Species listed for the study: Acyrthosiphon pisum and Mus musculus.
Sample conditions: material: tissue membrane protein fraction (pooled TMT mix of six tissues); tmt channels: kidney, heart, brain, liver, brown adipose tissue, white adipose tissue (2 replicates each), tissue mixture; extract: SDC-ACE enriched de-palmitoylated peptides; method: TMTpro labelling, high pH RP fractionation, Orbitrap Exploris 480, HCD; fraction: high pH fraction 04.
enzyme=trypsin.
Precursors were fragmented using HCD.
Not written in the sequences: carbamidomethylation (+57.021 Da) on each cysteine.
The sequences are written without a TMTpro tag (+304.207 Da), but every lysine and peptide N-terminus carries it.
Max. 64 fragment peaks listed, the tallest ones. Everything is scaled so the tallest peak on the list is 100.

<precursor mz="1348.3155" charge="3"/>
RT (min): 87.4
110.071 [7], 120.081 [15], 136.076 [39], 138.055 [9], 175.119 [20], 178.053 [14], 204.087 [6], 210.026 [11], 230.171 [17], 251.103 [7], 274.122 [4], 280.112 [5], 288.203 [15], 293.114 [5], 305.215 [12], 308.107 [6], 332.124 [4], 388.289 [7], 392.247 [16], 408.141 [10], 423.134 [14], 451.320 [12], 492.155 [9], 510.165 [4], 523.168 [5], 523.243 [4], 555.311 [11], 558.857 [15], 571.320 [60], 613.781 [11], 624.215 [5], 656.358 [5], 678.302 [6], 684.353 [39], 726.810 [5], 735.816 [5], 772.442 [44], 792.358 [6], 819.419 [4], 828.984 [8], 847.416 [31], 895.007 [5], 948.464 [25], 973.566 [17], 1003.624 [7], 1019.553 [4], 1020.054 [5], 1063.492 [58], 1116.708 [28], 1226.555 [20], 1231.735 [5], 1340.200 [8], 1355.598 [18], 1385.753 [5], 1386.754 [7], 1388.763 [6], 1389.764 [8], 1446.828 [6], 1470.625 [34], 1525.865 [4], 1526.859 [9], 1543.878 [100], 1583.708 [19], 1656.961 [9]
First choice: SYEYTDYEDLCFDSYMIPTNDLKPGELR (prob. 0.99)
PTMs: only the fixed ones
Molecular formula: C168[13C]14H270N36[15N]4O59S2
Theoretical neutral mass: 4041.9149 Da
Precursor error: +2.4 ppm
Matched intensity: 81%
Bond coverage: 20 of 27
Observed mass: 4041.925 Da
Cleavage: one end was not made by the enzyme
Peak annotations: y1 at 175.119; y2 at 288.203; y5 at 571.320; y6 at 1003.624; y7 at 1116.708; y7^2 at 558.857; y8 at 1231.735; y10 at 1446.828; y11 at 1543.878; y11^2 at 772.442; y12 at 1656.961; y12^2 at 828.984; y15^2 at 1019.553; b1 at 392.247; b2 at 555.311; b3 at 684.353; b4 at 847.416; b5 at 948.464; b6 at 1063.492; b7 at 1226.555; b8 at 1355.598; b9 at 1470.625; b10 at 1583.708; y11-H2O at 1525.865; y11-NH3 at 1526.859; a3 at 656.358; a4 at 819.419; internal SY at 251.103; internal LC at 274.122; internal CF-CO at 280.112; internal YE at 293.114; internal CF at 308.107; internal DYE at 408.141; internal CFD at 423.134; internal CFDS at 510.165; internal DYED at 523.168; internal PTNDLK at 973.566; F immonium at 120.081; Y immonium at 136.076; cleaved tag at 305.215; y15^2+i at 1020.054